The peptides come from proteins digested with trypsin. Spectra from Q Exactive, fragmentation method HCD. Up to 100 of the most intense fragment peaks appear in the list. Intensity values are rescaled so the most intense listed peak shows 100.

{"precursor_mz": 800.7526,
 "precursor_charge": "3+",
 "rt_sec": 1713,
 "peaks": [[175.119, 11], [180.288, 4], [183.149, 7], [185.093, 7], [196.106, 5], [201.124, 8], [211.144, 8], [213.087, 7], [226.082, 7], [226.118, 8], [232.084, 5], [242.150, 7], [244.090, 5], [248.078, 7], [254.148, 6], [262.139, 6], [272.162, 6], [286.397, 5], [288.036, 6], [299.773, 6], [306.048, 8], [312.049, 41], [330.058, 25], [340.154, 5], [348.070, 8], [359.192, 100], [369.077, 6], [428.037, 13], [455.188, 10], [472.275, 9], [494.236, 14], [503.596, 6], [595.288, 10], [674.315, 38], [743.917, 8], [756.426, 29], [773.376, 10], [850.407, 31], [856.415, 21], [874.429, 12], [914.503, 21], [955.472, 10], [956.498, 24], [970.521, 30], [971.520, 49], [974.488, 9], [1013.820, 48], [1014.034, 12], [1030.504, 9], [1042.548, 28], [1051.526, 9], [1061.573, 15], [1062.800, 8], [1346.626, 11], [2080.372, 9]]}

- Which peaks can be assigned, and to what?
  262.139  y2+
359.192  y3+
472.275  y4+
756.426  y7+
914.503  y9+
971.520  y10+
1042.548  y11+
213.087  b2+
674.315  b7+
773.376  b8+
874.429  b9+
1030.504  b11+
856.415  b9-H2O+
955.472  b10-H2O+
185.093  a2+
183.149  internal IP-CO
201.124  internal VT
211.144  internal IP
242.150  internal IQ

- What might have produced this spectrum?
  {"DPSAFGVVTVGSIQAGSAGNIIPDK": 0.99}

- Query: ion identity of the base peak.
  The ion y3+ accounts for m/z 359.192: the last 3 residues (PDK), charge 1+.